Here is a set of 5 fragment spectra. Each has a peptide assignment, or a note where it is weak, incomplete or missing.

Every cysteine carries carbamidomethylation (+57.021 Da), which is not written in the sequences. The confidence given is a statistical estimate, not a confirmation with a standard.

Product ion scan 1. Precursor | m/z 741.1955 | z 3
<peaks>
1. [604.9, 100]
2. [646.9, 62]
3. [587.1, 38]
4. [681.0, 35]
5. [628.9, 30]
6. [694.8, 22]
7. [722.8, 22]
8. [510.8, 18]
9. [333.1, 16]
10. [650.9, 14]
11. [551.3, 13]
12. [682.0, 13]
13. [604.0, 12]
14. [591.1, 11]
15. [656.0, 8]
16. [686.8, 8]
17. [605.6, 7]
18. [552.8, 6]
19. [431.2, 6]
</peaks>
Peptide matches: no peptide assigned

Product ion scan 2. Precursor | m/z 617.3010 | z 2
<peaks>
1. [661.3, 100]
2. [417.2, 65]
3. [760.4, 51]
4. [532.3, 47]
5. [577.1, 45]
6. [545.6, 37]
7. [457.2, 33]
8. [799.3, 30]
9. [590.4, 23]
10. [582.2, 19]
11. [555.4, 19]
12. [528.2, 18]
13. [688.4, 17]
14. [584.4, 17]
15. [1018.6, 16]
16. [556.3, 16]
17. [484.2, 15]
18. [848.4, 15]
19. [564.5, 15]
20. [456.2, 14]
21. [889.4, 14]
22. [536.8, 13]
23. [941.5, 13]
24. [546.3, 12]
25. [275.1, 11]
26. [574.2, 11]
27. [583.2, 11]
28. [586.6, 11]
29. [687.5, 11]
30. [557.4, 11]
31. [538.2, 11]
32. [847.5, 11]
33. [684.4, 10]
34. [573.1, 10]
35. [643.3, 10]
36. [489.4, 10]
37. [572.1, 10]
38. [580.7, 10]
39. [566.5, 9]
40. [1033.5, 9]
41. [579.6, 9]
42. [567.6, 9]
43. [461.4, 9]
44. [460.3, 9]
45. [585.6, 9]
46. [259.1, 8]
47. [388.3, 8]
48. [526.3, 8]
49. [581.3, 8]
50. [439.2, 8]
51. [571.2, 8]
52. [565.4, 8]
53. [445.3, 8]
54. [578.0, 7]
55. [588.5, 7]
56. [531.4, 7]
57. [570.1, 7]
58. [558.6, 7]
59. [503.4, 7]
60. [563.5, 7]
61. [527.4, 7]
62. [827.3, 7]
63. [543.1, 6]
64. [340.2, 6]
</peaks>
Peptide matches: no reliable match

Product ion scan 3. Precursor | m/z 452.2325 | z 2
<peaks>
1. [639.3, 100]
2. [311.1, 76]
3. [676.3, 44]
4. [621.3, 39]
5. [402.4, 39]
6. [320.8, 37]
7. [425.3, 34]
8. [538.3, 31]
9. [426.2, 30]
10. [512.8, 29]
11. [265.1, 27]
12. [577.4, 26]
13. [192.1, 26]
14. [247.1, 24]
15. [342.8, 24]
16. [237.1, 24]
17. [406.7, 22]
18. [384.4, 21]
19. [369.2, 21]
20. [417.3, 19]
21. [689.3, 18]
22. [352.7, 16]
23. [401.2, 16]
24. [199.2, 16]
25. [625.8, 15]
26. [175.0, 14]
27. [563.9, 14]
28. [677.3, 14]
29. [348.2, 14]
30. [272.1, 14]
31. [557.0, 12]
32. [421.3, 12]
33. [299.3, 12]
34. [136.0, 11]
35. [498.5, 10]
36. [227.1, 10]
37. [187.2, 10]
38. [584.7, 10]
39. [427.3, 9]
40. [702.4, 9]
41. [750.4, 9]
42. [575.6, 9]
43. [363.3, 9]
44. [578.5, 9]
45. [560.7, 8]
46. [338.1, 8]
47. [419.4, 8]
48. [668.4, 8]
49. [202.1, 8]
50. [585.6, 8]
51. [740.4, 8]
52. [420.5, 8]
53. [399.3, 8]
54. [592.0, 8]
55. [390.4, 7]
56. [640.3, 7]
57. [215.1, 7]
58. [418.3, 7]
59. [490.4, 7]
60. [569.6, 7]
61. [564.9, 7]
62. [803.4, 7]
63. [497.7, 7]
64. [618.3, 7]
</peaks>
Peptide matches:
1) YTTLSYR	fairly high
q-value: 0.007
Peak identities: 175.0 -> y1; 237.1 -> a2; 247.1 -> b2-H2O; 265.1 -> b2; 338.1 -> y2 or a3; 348.2 -> b3-H2O; 425.3 -> y3; 538.3 -> y4; 639.3 -> y5; 640.3 -> y5 iso1; 740.4 -> y6

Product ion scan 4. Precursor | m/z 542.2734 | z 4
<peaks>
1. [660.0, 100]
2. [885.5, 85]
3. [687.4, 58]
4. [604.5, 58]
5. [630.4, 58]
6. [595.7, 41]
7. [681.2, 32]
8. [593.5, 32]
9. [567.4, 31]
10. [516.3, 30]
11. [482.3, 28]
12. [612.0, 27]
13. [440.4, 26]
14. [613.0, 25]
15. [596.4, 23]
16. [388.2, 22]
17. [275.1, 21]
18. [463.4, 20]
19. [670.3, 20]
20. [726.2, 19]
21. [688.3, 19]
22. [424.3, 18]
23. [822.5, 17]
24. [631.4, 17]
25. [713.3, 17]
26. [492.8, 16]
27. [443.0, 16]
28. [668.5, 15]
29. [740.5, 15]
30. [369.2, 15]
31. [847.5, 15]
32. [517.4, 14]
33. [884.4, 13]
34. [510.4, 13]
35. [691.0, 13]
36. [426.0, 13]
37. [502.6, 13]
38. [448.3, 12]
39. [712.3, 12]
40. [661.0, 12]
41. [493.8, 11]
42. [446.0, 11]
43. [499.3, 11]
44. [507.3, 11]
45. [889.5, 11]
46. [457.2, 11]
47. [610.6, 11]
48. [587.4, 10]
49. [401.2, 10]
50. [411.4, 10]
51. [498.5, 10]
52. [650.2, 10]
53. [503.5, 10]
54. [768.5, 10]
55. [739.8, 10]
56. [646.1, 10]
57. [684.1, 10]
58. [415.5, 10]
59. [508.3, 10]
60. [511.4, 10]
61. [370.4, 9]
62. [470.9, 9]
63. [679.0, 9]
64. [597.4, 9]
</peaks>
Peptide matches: no confident match

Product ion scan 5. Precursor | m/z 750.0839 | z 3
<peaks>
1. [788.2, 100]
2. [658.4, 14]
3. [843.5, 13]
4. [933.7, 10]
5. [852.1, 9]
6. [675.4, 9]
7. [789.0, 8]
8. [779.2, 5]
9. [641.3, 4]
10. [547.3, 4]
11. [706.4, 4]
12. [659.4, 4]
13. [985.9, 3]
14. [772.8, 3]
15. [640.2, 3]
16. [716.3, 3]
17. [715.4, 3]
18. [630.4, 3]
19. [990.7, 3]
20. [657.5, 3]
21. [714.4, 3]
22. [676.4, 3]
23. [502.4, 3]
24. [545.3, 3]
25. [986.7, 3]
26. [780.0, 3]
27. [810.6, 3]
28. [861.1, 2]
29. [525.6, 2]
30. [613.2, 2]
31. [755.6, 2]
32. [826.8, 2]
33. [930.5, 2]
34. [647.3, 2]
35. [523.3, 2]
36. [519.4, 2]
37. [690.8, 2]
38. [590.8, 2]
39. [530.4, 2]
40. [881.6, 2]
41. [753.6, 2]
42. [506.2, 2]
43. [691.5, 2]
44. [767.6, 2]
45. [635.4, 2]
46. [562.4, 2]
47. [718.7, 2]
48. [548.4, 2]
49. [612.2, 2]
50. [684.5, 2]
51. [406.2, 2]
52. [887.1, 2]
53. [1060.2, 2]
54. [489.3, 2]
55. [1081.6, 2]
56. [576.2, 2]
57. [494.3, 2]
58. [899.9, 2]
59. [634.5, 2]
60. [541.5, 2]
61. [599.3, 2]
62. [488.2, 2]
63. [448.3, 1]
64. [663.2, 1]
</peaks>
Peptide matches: not identified

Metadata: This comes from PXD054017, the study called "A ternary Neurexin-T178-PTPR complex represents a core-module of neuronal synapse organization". Species listed for the study: Mus musculus and Rattus norvegicus. Sample conditions: material: brain membrane fraction; treatment: affinity purification with anti-NRX1A; method: Orbitrap Elite, CID top10. Enzyme used for proteolysis: trypsin. Fragment masses are of low resolution, good to about 0.5 m/z.